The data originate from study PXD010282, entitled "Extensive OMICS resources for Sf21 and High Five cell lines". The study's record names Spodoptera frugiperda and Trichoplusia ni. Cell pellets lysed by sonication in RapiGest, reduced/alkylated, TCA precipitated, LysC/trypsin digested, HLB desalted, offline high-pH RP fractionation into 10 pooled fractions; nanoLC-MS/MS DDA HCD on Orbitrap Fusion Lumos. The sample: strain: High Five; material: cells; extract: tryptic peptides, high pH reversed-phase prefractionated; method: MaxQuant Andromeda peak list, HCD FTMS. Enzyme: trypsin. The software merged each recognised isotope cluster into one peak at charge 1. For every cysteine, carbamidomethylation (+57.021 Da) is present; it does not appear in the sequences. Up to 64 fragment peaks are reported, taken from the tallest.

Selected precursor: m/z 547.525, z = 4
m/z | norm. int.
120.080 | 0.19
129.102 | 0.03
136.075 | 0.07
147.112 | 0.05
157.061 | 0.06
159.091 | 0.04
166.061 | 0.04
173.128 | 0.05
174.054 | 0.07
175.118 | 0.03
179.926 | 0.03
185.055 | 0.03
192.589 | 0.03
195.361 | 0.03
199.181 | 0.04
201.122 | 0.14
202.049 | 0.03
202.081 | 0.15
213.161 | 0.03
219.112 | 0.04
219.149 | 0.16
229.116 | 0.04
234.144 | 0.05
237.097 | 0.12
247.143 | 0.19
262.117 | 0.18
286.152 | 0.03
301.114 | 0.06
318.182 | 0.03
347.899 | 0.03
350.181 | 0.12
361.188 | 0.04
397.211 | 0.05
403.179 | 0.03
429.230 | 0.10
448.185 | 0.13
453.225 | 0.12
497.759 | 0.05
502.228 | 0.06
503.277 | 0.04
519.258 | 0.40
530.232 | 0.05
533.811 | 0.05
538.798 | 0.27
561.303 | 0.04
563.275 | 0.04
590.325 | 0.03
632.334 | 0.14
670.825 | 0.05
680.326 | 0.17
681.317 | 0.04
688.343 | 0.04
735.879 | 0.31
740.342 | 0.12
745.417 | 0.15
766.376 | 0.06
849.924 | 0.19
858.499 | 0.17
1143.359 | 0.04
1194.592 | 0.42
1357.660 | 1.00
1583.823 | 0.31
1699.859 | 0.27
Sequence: SNSSLDLIYAEHPSGN[Deamidated]GLRR [medium]
Peak annotations: 136.075 -> Imm-Y, 175.118 -> y1+, 185.055 -> b2-NH3+, 202.081 -> b2+, 403.179 -> int(SSLD), 429.230 -> y8++, 453.225 -> y12+++, 497.759 -> y9++, 670.825 -> y12-NH3++, 735.879 -> y13++, 849.924 -> y15++, 1194.592 -> y11+, 1357.660 -> y12+, 1583.823 -> y14+